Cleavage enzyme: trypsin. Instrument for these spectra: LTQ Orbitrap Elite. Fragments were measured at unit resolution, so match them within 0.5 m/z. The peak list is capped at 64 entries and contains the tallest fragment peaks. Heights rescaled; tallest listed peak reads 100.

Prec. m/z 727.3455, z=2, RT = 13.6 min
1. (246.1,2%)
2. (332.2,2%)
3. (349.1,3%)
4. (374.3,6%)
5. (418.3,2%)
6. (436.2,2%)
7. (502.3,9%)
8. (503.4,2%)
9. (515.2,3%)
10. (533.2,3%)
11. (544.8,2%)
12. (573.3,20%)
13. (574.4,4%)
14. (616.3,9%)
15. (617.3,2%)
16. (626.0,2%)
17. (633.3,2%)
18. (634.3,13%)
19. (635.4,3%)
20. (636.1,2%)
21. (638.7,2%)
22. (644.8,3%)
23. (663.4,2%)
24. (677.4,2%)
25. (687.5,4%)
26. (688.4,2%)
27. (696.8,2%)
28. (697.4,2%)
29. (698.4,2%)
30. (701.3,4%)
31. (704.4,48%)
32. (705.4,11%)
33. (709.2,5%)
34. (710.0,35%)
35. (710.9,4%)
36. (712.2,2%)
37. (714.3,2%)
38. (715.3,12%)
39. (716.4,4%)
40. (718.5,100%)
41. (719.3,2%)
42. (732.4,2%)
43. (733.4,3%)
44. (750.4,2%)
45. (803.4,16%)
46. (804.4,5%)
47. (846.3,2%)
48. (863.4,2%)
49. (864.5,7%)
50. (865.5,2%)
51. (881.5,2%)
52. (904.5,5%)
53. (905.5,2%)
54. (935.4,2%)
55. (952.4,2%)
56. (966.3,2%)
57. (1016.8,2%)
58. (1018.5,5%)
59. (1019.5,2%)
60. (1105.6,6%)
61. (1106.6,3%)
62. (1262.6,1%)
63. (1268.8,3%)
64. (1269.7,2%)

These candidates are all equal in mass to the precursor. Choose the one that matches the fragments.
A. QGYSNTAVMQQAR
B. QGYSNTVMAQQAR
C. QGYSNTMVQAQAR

Best fit: B

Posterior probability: 99%
Annotated peaks:
246.1 → y2
374.3 → y3
502.3 → y4
573.3 → y5
704.4 → y6
803.4 → y7
904.5 → y8
1018.5 → y9
1105.6 → y10
1268.8 → y11
663.4 → y12²⁺
349.1 → b3
750.4 → b7
881.5 → b8
952.4 → b9
332.2 → b3-NH3
533.2 → b5-NH3
633.3 → b6-H2O
634.3 → b6-NH3
733.4 → b7-NH3
863.4 → b8-H2O
864.5 → b8-NH3
935.4 → b9-NH3
718.5 → precursor-H2O²⁺
503.4 → y4 M+1
574.4 → y5 M+1
635.4 → b6-NH3 M+1
705.4 → y6 M+1
804.4 → y7 M+1
865.5 → b8-NH3 M+1
905.5 → y8 M+1
1019.5 → y9 M+1
1106.6 → y10 M+1
1269.7 → y11 M+1